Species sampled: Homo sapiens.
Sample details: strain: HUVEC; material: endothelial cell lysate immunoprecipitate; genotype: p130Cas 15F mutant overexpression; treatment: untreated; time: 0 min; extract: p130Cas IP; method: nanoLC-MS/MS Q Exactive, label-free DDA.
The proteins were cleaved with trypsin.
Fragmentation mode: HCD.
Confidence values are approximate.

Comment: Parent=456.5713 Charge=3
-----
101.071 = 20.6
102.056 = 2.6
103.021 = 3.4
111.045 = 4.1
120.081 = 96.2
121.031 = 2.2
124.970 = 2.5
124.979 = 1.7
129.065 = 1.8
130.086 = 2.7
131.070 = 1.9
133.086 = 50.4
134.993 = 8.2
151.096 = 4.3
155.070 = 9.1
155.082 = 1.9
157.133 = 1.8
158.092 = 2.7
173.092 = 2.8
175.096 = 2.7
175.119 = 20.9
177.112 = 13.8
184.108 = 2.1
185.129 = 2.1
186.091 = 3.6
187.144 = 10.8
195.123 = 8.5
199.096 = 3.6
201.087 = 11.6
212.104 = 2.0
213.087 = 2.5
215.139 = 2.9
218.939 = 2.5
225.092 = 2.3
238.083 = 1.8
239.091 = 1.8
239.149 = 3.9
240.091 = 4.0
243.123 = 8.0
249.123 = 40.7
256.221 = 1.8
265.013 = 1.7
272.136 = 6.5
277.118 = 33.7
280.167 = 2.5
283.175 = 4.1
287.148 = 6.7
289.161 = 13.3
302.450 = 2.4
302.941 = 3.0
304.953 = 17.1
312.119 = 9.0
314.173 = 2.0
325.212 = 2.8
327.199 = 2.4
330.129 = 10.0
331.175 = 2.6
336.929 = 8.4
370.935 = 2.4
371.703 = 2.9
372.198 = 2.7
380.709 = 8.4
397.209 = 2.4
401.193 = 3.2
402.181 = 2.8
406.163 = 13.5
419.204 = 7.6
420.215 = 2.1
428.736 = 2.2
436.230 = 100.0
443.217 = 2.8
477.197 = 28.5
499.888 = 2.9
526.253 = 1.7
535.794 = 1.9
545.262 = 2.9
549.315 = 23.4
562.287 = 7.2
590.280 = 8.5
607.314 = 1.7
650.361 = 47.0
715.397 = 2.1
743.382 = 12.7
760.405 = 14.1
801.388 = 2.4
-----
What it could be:
1) FEEALQTIFNR (confidence 99%)
Mods: none; Chemical formula: C62H94N16O19; Calculated monoisotopic mass: 1366.6881 Da; Precursor mass error: +2.9 ppm; Intensity explained: 67%; Backbone bonds with an ion: 9 of 10; Protein: Unconventional myosin-Id (MYO1D, O94832); Taxon: Homo sapiens; Neutral mass: 1366.692 Da; Residues the ladder does not order: F1-E2
Peaks accounted for: y3 at 436.230, immonium F at 120.081, y5 at 650.361, a2 at 249.123, b2 at 277.118, b4 at 477.197, y4 at 549.315, y1 at 175.119, immonium Q at 101.071, y6-18 at 760.405, b3 at 406.163, y2 at 289.161, internal-EA at 201.087, internal-TI-28 at 187.144, internal-EEA at 330.129, internal-EEA-18 at 312.119, b5 at 590.280, y6-18^2 at 380.709, y3-17 at 419.204, a5 at 562.287, y2-17 at 272.136, internal-TI at 215.139, internal-EA-28 at 173.092, y1-17 at 158.092, immonium E at 102.056, internal-AL at 185.129, internal-EAL at 314.173, internal-AL-28 at 157.133